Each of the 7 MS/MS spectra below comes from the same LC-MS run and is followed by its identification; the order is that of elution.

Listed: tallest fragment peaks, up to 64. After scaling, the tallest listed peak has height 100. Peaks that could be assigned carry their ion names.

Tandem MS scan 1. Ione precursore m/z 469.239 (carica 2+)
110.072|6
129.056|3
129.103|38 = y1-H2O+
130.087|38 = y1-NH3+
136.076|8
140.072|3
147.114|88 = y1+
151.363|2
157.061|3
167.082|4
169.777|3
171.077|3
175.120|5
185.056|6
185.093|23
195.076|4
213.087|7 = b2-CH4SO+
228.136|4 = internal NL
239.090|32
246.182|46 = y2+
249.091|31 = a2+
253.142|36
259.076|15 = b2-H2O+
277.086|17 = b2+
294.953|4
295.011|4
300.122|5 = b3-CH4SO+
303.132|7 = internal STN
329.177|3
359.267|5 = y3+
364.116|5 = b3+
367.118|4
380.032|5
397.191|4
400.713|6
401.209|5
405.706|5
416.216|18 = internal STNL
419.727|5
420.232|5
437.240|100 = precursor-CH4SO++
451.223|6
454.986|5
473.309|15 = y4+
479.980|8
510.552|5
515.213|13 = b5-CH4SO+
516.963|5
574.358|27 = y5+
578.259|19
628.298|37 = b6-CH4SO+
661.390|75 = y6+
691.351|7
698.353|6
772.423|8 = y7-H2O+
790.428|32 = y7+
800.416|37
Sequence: M[+15.9949]ESTNLVK (prob. 99%)

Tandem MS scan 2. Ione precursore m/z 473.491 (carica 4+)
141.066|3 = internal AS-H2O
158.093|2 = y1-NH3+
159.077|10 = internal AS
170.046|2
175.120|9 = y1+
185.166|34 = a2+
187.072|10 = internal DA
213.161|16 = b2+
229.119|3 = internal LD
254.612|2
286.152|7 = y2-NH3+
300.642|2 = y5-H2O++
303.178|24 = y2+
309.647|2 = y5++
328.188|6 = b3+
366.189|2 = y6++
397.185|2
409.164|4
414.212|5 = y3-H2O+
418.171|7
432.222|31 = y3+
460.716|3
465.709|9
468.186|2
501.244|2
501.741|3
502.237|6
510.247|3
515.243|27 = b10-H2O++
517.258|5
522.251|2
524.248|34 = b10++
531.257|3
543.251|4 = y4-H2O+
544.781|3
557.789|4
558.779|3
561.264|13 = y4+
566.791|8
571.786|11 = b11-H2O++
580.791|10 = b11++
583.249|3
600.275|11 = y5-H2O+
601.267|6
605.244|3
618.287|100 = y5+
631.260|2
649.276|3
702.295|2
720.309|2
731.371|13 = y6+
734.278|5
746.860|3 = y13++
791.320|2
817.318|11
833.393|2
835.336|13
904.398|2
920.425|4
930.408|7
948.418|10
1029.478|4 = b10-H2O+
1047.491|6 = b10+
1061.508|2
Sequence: VLDASGHHETLIGEEQR (prob. 99%)

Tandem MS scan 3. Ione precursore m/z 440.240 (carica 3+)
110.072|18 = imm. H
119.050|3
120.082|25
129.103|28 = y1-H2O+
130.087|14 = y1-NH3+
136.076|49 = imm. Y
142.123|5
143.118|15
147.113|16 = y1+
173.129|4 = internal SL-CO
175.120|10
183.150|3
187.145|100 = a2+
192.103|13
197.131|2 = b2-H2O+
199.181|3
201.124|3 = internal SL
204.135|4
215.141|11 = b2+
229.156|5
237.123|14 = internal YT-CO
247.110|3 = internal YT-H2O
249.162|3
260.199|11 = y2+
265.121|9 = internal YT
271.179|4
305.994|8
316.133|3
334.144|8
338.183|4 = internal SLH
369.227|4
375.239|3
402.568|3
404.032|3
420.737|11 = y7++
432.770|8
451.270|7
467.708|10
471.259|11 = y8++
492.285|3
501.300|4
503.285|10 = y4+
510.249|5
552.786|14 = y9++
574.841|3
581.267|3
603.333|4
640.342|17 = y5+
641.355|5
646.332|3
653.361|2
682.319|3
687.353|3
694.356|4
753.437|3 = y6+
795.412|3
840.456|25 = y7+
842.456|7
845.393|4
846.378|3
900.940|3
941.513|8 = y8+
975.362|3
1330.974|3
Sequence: TIYTSLHNELK (prob. 99%)

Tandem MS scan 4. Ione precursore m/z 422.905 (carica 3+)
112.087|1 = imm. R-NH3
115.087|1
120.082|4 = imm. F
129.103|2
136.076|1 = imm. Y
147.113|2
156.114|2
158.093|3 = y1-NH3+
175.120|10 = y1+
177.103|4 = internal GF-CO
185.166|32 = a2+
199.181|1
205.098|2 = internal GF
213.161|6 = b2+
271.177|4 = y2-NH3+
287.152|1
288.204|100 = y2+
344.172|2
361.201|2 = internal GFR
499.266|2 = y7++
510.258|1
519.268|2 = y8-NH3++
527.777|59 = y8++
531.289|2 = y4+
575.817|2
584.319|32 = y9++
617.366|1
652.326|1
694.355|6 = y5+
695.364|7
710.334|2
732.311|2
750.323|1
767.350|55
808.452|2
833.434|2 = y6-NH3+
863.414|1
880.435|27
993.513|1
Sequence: VLGFRYQDLR (prob. 99%)

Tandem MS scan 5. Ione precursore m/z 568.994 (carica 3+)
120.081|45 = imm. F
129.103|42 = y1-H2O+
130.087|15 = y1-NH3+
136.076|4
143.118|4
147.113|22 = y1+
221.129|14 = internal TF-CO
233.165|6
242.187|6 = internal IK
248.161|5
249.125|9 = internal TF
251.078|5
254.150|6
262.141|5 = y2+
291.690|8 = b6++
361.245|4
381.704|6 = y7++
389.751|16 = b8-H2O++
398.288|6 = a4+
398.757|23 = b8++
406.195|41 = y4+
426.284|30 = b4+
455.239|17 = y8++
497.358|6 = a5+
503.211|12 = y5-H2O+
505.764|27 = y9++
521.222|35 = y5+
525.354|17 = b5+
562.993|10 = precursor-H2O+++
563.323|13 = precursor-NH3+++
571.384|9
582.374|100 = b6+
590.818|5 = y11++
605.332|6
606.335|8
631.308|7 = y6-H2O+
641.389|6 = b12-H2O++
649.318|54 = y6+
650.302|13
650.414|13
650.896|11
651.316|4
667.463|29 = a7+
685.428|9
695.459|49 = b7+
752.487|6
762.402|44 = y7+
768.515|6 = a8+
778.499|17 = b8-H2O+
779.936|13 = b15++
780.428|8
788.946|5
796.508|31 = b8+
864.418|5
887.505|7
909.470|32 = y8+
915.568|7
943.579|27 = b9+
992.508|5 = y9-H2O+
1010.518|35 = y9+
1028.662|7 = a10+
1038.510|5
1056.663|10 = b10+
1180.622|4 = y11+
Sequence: RGLVVGITFIKDSGDK (prob. 99%)

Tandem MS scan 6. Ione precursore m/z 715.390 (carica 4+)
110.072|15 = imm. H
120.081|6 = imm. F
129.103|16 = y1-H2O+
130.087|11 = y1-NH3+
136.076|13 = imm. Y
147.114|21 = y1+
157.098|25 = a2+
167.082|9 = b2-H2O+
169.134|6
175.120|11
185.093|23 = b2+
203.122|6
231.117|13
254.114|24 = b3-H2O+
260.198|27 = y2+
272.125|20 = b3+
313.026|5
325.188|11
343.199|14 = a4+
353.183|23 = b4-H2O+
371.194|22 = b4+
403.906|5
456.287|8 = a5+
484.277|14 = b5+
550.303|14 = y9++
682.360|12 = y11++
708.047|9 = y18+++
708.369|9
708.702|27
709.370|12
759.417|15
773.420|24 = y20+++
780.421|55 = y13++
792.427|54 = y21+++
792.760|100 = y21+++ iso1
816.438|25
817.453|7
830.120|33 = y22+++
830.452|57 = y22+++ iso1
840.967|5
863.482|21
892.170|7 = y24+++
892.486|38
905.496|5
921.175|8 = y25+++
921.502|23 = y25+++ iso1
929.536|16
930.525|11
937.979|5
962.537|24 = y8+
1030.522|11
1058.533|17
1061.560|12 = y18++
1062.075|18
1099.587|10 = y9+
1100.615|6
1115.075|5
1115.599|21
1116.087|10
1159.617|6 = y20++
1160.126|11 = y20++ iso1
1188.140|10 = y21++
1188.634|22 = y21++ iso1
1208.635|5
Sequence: PSSVLGPVPRPPDPVTYHGQQFLEIK (prob. 99%)

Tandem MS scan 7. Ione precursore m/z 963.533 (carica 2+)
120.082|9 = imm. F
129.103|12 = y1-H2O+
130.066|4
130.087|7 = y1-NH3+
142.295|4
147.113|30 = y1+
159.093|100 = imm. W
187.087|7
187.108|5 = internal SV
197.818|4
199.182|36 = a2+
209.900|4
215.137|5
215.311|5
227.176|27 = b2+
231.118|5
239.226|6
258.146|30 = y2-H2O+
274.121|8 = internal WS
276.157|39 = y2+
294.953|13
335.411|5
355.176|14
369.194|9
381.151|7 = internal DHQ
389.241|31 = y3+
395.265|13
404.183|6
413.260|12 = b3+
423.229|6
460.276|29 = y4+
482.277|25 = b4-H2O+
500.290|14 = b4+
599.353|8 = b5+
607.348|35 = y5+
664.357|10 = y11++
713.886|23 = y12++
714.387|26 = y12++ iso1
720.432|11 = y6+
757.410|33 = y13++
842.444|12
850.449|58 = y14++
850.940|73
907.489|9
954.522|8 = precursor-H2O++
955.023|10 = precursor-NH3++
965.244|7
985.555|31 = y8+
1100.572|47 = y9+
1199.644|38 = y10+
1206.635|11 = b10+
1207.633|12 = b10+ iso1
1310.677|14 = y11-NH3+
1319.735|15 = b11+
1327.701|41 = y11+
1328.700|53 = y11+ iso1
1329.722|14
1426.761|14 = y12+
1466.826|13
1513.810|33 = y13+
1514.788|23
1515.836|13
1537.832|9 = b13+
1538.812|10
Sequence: LLWSVQVDHQLFALEK (prob. 99%)

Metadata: The sample was sourced from Homo sapiens. Proteolysis was carried out with trypsin. For these spectra the fragmentation method was HCD.